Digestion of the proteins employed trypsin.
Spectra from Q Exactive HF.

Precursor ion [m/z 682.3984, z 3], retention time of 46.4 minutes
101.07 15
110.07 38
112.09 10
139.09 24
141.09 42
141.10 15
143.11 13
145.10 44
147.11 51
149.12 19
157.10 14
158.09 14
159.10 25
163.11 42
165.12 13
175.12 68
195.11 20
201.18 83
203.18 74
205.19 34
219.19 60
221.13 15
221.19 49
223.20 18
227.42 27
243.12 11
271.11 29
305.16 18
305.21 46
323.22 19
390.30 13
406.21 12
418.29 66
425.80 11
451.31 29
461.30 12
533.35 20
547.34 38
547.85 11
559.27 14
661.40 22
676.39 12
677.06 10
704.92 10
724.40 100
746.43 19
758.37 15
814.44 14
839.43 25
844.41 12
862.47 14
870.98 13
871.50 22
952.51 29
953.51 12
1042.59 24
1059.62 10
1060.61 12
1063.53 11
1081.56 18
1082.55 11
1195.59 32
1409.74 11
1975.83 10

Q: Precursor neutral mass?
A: 2044.173 Da, i.e. (m/z − 1.00728) × 3.

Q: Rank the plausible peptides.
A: (itraq8)-IK(itraq8)NEIDSTLTFR
Confidence: 99%

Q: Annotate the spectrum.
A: y6 (724.40), y1 (175.12), b1 (418.29), intact tag (305.21), b4²⁺ (547.34), y10 (1195.59), y8 (952.51), y7 (839.43), b6²⁺ (661.40), b8-H2O²⁺ (746.43), y2-NH3 (305.16), y9 (1081.56), y1-NH3 (158.09), y11²⁺ (814.44), a1 (390.30), p-H2O³⁺ (676.39), y3-NH3 (406.21), b2²⁺ (425.80), y9-H2O (1063.53), imm(R-NH3) (112.09), b7²⁺ (704.92)

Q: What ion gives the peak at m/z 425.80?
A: Ion b2²⁺ is the peak at m/z 425.80: the first 2 residues (IK), charge 2+.